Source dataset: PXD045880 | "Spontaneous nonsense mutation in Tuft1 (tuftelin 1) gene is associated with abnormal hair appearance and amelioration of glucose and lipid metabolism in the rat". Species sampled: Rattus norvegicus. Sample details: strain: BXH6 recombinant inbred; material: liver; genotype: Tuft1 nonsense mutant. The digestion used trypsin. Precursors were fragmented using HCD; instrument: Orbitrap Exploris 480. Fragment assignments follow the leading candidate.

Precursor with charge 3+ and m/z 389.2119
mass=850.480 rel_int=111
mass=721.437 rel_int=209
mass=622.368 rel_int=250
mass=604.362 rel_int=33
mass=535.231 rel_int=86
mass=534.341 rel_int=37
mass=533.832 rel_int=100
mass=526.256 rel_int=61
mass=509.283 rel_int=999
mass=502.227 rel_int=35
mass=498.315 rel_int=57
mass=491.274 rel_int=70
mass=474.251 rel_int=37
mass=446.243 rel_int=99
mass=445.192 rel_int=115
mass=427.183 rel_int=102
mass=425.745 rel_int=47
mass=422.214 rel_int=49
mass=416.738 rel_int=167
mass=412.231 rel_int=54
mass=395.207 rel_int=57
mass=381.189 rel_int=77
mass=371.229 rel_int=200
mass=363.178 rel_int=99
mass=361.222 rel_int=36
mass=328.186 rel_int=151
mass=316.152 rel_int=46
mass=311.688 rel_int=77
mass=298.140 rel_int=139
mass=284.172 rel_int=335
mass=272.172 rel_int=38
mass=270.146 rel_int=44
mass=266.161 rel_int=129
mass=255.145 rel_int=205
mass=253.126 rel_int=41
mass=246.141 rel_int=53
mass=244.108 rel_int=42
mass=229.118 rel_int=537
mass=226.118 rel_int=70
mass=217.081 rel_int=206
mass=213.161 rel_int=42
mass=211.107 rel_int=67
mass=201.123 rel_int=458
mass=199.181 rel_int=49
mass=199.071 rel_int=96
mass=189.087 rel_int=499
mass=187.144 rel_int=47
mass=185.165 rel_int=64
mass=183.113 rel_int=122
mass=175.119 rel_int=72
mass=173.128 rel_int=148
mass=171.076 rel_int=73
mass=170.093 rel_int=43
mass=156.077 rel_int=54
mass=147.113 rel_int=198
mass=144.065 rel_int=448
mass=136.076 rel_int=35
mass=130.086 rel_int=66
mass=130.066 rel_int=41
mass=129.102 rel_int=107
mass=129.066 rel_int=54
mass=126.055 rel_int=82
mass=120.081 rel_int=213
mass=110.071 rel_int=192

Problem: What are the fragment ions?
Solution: 147.113 y1 +K; 284.172 y2 +H; 412.231 y3 +Q; 509.283 y4 +P; 255.145 y4^2; 622.368 y5 +L; 311.688 y5^2; 721.437 y6 +V; 361.222 y6^2; 850.480 y7 +E; 425.745 y7^2; 217.081 b2 +DT; 316.152 b3 +V; 445.192 b4 +E; 129.102 y1-H2O; 130.086 y1-NH3; 266.161 y2-H2O; 395.207 y3-NH3; 491.274 y4-H2O; 416.738 y7-H2O^2; 199.071 b2-H2O; 298.140 b3-H2O; 427.183 b4-H2O; 526.256 b5-H2O; 189.087 a2; 173.128 int TV-CO; 183.113 int TV-H2O; 185.165 int VL-CO; 201.123 int TV; 211.107 int VE-H2O; 213.161 int VL; 226.118 int PQ; 229.118 int VE; 328.186 int VEV; 363.178 int PQH; 110.071 imm H

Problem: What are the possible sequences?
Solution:
1. DTVEVLPQHK	very strong

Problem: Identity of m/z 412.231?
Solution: Peak at m/z 412.231, assigned y3: the last 3 residues (QHK), charge 1+.

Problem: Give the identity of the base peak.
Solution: m/z 509.283 is due to y4, that is, the last 4 residues (PQHK), charge 1+.

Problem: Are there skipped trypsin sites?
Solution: The peptide contains none.